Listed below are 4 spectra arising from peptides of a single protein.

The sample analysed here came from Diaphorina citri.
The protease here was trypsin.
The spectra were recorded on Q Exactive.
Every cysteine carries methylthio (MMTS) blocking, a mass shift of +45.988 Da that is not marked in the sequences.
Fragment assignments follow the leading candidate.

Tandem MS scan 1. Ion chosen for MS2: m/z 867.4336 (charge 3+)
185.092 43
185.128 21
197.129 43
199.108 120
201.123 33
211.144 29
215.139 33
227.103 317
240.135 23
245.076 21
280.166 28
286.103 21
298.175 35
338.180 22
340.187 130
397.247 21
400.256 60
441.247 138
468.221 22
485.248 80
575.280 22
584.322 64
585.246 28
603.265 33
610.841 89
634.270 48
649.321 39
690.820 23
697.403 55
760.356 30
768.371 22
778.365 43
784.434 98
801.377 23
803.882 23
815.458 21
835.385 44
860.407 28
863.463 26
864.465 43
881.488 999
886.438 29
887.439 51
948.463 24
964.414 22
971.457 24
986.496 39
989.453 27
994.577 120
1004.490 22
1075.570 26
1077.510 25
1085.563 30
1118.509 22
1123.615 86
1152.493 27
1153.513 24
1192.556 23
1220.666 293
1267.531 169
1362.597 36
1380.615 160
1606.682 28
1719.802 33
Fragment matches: {"338.180": "y2 +YR", "485.248": "y3 +F", "584.322": "y4 +V", "697.403": "y5 +L", "784.434": "y6 +S", "881.488": "y7 +P", "441.247": "y7++", "994.577": "y8 +L", "1123.615": "y9 +E", "1220.666": "y10 +P", "610.841": "y10++", "603.265": "b6", "860.407": "b8 +EK", "989.453": "b9 +E", "1152.493": "b10 +Y", "1267.531": "b11 +D", "634.270": "b11++", "1380.615": "b12 +L", "690.820": "b12++", "1606.682": "b14 +PE", "1719.802": "b15 +L", "468.221": "y3-NH3", "863.463": "y7-H2O", "864.465": "y7-NH3", "1075.570": "y18-H2O++", "286.103": "b3-H2O", "585.246": "b6-H2O", "1362.597": "b12-H2O", "185.092": "int(PS)", "199.108": "int(PE-CO)", "201.123": "int(SL)", "211.144": "int(LP)", "227.103": "int(PE)", "245.076": "int(DE)", "280.166": "int(LPS-H2O)", "298.175": "int(LPS)", "340.187": "int(LPE)", "397.247": "int(PSLV)"}
ID: TSDEGIEKEYDLPELPSLVFYR
How sure: 99%

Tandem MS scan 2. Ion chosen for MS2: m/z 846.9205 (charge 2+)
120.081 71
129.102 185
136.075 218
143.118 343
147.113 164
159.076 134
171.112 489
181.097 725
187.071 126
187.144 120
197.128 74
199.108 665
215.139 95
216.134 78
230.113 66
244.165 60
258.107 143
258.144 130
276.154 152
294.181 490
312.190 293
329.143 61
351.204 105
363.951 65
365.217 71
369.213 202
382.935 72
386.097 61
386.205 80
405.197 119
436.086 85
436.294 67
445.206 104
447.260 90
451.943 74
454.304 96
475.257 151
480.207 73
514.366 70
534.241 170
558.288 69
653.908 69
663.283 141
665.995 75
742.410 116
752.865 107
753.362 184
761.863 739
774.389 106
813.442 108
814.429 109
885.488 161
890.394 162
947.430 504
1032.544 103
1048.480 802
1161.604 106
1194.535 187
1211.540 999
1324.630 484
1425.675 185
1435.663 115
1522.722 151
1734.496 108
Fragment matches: {"147.113": "y1 +K", "276.154": "y2 +E", "405.197": "y3 +E", "534.241": "y4 +E", "663.283": "y5 +E", "947.430": "y8 +GNL", "1048.480": "y9 +T", "1211.540": "y10 +Y", "1324.630": "y11 +L", "1425.675": "y12 +T", "1522.722": "y13 +P", "761.863": "y13++", "171.112": "b2 +GI", "369.213": "b4 +PT", "129.102": "y1-H2O", "258.144": "y2-H2O", "752.865": "y13-H2O++", "351.204": "b4-H2O", "143.118": "a2", "159.076": "int(TG)", "181.097": "int(PT-H2O)", "187.144": "int(TL-CO)", "197.128": "int(TL-H2O)", "199.108": "int(PT)", "215.139": "int(TL)", "294.181": "int(IPT-H2O)", "312.190": "int(IPT)", "386.205": "int(TGNL)", "475.257": "int(PTLY)", "136.075": "immonium Y", "753.362": "y13-H2O++ M+1"}
ID: GIPTLYTGNLEEEEK
How sure: 99%

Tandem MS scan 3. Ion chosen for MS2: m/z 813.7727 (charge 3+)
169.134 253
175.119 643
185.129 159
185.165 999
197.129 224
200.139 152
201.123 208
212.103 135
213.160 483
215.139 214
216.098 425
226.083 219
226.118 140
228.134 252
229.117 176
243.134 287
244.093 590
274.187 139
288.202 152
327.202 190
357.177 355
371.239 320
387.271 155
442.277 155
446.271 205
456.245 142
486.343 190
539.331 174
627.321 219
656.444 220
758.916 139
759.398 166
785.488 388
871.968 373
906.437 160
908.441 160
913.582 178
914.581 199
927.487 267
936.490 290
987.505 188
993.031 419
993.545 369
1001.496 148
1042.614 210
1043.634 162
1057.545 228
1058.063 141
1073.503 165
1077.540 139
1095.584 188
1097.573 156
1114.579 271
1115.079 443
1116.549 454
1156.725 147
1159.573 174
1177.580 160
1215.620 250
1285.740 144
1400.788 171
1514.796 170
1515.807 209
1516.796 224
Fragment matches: {"175.119": "y1 +R", "274.187": "y2 +V", "387.271": "y3 +I", "486.343": "y4 +V", "656.444": "y6 +GI", "785.488": "y7 +E", "913.582": "y8 +K", "1514.796": "y13", "213.160": "b2 +VL", "327.202": "b3 +N", "456.245": "b4 +E", "185.165": "a2", "357.177": "int(LNE)", "914.581": "y8 M+1", "1515.807": "y13 M+1"}
ID: VLNELENIDDELEKEGIVIVR
How sure: 99%

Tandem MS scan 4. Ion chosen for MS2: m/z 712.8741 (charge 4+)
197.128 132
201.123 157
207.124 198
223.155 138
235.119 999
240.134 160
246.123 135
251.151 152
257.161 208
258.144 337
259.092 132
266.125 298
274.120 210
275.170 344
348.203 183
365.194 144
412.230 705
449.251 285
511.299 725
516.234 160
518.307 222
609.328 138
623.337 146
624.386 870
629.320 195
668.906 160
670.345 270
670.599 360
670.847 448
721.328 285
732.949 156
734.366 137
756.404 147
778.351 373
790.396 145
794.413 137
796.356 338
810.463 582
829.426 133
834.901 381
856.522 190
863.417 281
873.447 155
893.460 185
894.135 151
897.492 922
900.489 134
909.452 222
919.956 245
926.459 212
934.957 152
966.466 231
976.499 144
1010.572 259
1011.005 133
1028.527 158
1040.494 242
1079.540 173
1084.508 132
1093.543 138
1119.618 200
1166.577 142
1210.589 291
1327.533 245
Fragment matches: {"275.170": "y2 +QK", "412.230": "y3 +H", "511.299": "y4 +V", "624.386": "y5 +L", "810.463": "y6 +W", "897.492": "y7 +S", "449.251": "y7++", "1010.572": "y8 +L", "893.460": "y22+++", "670.345": "y22++++", "518.307": "b5", "794.413": "b7 +FE", "966.466": "b9 +GD", "1079.540": "b10 +L", "1210.589": "b11 +M", "734.366": "b13++ +KE", "863.417": "b15++ +EE", "919.956": "b16++ +L", "976.499": "b17++ +L", "257.161": "y2-H2O", "258.144": "y2-NH3", "1011.005": "b18-H2O++", "201.123": "int(LS)", "207.124": "int(PH-CO)", "223.155": "int(HI-CO)", "235.119": "int(PH)", "246.123": "int(SW-CO)", "251.151": "int(HI)", "259.092": "int(EE)", "266.125": "int(HQ)", "274.120": "int(SW)", "348.203": "int(IPH)", "365.194": "int(VHQ)", "670.599": "y22++++ M+1", "670.847": "y22++++ M+2"}
ID: GIPHIFEGDLMKEEELLSWLVHQK
How sure: 99%

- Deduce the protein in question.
  Uncharacterized protein LOC103525042 (LOC103525042, A0A1S4ET08).

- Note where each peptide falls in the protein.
  GIPTLYTGNLEEEEK (71-85), GIPHIFEGDLMKEEELLSWLVHQK (176-199), VLNELENIDDELEKEGIVIVR (237-257), TSDEGIEKEYDLPELPSLVFYR (473-494).

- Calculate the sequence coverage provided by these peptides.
  Coverage = 82/1208 residues = 7%.